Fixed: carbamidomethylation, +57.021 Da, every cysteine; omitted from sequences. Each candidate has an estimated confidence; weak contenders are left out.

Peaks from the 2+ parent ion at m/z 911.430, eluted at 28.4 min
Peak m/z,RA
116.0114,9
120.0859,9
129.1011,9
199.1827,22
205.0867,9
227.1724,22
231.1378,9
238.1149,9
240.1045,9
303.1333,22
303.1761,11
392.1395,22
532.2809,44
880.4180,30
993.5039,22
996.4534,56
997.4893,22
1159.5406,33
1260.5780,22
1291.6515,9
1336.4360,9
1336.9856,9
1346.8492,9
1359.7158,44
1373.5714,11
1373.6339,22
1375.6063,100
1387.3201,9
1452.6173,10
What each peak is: 532.2809: y(4), 996.4534: y(8), 1159.5406: y(9) +Y, 1260.5780: y(10) +T, 1375.6063: y(11) +D, 227.1724: b(2) +LL, 199.1827: a(2)
Interpretation: LLGYDTYSDYVLEDR, 0.90
Mods: none
Monoisotopic mass: 1820.8469 Da
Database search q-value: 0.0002

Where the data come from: Sample conditions: organism: Schwanniomyces etchellsii; strain: CECT 11406; material: yeast cells. Enzymatic digestion was performed using trypsin. Data acquired on TripleTOF 6600+.